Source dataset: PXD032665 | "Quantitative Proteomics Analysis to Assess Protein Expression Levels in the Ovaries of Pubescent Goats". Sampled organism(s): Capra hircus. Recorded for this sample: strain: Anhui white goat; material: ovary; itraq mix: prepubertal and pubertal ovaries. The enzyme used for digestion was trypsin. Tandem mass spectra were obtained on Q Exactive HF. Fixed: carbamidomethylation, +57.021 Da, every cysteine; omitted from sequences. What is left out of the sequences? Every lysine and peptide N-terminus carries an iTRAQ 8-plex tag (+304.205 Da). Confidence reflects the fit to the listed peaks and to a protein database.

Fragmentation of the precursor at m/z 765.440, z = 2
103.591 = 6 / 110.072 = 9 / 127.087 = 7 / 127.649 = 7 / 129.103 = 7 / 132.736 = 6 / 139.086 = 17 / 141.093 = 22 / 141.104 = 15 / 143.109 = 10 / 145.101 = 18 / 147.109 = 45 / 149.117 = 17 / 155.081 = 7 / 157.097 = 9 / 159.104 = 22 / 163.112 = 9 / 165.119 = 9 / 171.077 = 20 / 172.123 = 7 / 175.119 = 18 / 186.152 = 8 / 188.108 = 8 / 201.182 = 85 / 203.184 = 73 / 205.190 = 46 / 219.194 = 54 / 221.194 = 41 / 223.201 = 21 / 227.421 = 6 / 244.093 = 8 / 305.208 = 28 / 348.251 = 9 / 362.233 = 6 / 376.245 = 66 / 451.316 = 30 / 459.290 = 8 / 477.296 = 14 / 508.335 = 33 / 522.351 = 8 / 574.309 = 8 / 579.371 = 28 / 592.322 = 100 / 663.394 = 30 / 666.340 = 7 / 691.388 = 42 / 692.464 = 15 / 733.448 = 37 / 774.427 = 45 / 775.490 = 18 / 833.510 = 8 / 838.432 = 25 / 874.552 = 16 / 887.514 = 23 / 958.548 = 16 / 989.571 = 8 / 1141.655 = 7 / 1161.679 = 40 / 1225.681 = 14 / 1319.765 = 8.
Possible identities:
#1 ATDVM(ox)IAGK | confident
PTMs: oxidation on M5
Chemical formula: C52[13C]14H116N16[15N]2O20S
Theoretical neutral mass: 1528.8744 Da
Explained intensity: 40%
Residues the ladder does not order: none
Peak identities:
intact tag	305.208
a1	348.251
b1	376.245
y1	451.316
b2-18	459.290
b2	477.296
y2	508.335
b3-18	574.309
y3	579.371
b3	592.322
a4	663.394
b4	691.388
y4	692.464
b5-64	774.427
y5-64	775.490
b5	838.432
b6-64	887.514
b7-64	958.548